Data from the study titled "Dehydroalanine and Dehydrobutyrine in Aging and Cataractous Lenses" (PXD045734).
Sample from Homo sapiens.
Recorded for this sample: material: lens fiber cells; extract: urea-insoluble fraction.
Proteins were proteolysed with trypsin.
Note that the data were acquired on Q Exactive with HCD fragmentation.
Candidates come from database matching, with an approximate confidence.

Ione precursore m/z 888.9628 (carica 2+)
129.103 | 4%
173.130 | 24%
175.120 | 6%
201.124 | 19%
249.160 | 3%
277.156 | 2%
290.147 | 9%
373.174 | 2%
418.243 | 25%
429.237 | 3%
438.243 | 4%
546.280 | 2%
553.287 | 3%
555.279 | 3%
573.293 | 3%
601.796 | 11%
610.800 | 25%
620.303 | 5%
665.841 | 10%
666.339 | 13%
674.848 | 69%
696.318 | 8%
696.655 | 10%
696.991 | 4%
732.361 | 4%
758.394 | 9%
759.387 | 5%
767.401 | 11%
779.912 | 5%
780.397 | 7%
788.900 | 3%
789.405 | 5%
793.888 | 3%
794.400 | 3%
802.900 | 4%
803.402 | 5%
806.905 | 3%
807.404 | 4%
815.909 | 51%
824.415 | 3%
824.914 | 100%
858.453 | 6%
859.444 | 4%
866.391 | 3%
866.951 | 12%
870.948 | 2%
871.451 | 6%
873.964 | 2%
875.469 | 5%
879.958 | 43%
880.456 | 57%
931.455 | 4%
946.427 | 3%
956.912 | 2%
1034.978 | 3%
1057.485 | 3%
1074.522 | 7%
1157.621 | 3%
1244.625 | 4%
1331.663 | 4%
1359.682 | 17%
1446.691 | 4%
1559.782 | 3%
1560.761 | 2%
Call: TVLDSGISEVRSDRDK
Confidence: 99%
PTMs: none | Theoretical neutral mass: 1775.9014 Da | Intensity explained: 60% | Backbone bonds with an ion: 10 of 15 | Taxon: Homo sapiens | Order taken from the database: T1-V2, S5-G6, S8-E9, V10-R11, S12-D13
Marked peaks:
129.103 | 4% [y1-H2O+]
173.130 | 24% [a2+]
175.120 | 6% [?]
201.124 | 19% [b2+]
249.160 | 3% [?]
277.156 | 2% [?]
290.147 | 9% [?]
373.174 | 2% [LDSG internal]
418.243 | 25% [y3+]
429.237 | 3% [b4+]
438.243 | 4% [?]
546.280 | 2% [y9++]
553.287 | 3% [?]
555.279 | 3% [b6-H2O+]
573.293 | 3% [b6+]
601.796 | 11% [?]
610.800 | 25% [?]
620.303 | 5% [y5+]
665.841 | 10% [y12-H2O++]
666.339 | 13% [y12-NH3++]
674.848 | 69% [y12++]
696.318 | 8% [?]
696.655 | 10% [?]
696.991 | 4% [?]
732.361 | 4% [y13++]
758.394 | 9% [b14++]
759.387 | 5% [?]
767.401 | 11% [?]
779.912 | 5% [?]
780.397 | 7% [y14-NH3++]
788.900 | 3% [y14++]
789.405 | 5% [y14++ isotope]
793.888 | 3% [?]
794.400 | 3% [?]
802.900 | 4% [?]
803.402 | 5% [?]
806.905 | 3% [b15-H2O++]
807.404 | 4% [b15-H2O++ isotope]
815.909 | 51% [b15++]
824.415 | 3% [?]
824.914 | 100% [?]
858.453 | 6% [y7-NH3+]
859.444 | 4% [?]
866.391 | 3% [?]
866.951 | 12% [?]
870.948 | 2% [?]
871.451 | 6% [?]
873.964 | 2% [?]
875.469 | 5% [y7+]
879.958 | 43% [prec-H2O++]
880.456 | 57% [prec-NH3++]
931.455 | 4% [?]
946.427 | 3% [?]
956.912 | 2% [?]
1034.978 | 3% [?]
1057.485 | 3% [?]
1074.522 | 7% [y9-NH3+]
1157.621 | 3% [b11+]
1244.625 | 4% [?]
1331.663 | 4% [y12-NH3+]
1359.682 | 17% [b13+]
1446.691 | 4% [y13-NH3+]
1559.782 | 3% [y14-NH3+]
1560.761 | 2% [?]